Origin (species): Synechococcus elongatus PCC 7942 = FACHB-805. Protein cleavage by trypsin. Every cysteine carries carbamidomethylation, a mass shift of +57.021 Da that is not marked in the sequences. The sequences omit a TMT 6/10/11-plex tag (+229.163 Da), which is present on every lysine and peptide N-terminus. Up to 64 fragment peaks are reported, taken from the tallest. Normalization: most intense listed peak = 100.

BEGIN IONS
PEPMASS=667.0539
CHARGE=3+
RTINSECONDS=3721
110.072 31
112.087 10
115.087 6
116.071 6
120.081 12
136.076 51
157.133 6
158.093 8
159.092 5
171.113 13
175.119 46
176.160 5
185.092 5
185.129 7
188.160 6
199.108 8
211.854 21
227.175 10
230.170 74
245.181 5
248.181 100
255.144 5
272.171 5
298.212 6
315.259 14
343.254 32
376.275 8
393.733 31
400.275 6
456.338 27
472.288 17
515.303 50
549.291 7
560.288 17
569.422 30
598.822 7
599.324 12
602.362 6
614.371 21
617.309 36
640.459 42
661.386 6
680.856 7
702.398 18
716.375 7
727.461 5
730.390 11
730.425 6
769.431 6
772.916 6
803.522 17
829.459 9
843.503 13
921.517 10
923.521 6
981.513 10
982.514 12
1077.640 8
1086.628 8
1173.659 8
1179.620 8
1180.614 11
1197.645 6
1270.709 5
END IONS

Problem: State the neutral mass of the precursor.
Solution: From (m/z − 1.00728) × 3 we get 1998.140 Da.

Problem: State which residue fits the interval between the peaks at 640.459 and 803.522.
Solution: Peak-to-peak difference 163.063; matches tyrosine (Y), residue mass 163.063.

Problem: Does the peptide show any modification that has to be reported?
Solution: No.

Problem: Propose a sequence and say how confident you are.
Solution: LLLAYPTPDSARPLSR (0.99)

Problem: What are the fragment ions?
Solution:
ion	m/z
immonium R-NH3	112.087
immonium Y	136.076
y1-NH3	158.093
y1	175.119
whole tag	230.170
int(LLA)	298.212
a1	315.259
b1	343.254
y7^2	393.733
b2	456.338
y4	472.288
b3	569.422
y11^2	598.822
b4	640.459
precursor-NH3^3	661.386
y7-NH3	769.431
b5	803.522
y9-NH3	981.513
y9-NH3 13C	982.514
y11-NH3	1179.620
y11-NH3 13C	1180.614

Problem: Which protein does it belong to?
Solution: Uncharacterized protein (Synpcc7942_2187, Q31L52), residues 5 to 20.

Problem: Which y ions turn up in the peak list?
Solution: y1, y4, y7 and y11.